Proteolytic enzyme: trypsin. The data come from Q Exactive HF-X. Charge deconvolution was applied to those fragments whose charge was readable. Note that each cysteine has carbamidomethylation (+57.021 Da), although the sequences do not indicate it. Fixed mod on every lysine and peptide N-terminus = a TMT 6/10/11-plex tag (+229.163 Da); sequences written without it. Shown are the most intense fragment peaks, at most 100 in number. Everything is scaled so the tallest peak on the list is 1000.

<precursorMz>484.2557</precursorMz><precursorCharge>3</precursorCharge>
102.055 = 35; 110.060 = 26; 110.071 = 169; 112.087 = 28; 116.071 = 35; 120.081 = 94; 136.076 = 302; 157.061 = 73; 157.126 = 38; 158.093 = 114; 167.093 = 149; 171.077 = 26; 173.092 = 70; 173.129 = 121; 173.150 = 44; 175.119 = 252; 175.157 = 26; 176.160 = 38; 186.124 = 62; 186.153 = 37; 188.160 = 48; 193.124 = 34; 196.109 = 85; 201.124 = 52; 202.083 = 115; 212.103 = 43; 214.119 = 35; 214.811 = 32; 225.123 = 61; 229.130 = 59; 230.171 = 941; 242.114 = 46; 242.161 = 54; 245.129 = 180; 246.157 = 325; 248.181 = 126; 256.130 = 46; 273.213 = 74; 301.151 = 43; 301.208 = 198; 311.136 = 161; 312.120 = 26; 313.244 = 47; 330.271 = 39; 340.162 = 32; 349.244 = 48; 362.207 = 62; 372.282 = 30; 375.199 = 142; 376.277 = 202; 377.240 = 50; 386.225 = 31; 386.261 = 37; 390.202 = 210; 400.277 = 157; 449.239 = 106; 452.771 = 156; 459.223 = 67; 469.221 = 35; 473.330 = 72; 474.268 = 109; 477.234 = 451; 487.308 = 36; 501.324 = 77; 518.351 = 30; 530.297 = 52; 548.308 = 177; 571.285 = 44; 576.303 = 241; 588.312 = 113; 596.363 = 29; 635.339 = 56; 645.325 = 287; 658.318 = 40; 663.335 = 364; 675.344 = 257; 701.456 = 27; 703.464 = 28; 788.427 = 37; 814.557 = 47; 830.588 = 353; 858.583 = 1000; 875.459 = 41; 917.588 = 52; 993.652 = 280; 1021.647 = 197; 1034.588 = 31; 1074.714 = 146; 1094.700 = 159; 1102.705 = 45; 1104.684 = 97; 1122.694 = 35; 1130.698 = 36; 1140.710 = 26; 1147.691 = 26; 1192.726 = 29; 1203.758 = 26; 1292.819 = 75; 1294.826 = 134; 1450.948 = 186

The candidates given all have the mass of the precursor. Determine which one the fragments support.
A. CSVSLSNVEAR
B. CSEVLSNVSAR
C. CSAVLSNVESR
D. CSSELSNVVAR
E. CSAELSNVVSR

A
b and y ions matched: 12 for A, 4 for B, 3 for C, 4 for D and 3 for E.

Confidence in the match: secure, 99%
Ions assigned:
102.06 imm. E
112.09 imm. R-NH3
158.09 y1-NH3
175.12 y1
229.13 y2-NH3
230.17 tag ion
246.16 y2
301.15 int SNV
362.21 a1
375.20 y3
390.20 b1
449.24 a2
459.22 b2-H2O
474.27 y4
477.23 b2
548.31 a3
571.29 y5-NH3
576.30 b3
588.31 y5
635.34 a4
645.33 b4-H2O
658.32 y6-NH3
663.34 b4
675.34 y6
788.43 y7
875.46 y8